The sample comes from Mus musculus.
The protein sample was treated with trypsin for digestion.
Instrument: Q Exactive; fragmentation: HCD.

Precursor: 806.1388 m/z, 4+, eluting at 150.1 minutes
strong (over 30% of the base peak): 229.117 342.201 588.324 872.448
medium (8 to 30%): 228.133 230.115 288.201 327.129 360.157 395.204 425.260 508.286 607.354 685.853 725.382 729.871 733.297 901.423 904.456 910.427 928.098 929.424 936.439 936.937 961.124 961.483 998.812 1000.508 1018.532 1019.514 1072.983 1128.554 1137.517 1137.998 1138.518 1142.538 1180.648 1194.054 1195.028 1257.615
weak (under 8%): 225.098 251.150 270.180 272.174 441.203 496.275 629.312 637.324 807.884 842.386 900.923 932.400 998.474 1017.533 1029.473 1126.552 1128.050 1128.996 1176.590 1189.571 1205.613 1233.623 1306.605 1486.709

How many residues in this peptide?
28 residues long.

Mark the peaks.
SH internal 225.098
b2 229.117
HL internal 251.150
LVG internal 270.180
y2 288.201
b3 342.201
GLSH internal 395.204
y3 425.260
y4 588.324
y9^2 629.312
y10^2 685.853
y5 725.382
y12^2 807.884
y6 872.448
y14^2 900.923
y14^2 13C 901.423
y15^2 936.439
y15^2 13C 936.937
y26^3 998.474
y26^3 13C 998.812
y7 1000.508
y17^2 1029.473
y18^2 1072.983
y8 1128.554
y19-17^2 1128.996
y19^2 1137.517
y20^2 1194.054
y9 1257.615

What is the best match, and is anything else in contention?
DILVGLSHLESADAGEEDLEQQFHYHLR (confidence 90%)

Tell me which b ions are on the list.
b2 and b3.

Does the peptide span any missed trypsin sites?
Zero.

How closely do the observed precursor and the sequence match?
Expected m/z 806.1429; deviation -5.1 ppm.

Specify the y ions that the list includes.
y2, y3, y4, y5, y6, y7, y8, y9, y10, y12, y14, y15, y17, y18, y19, y20 and y26.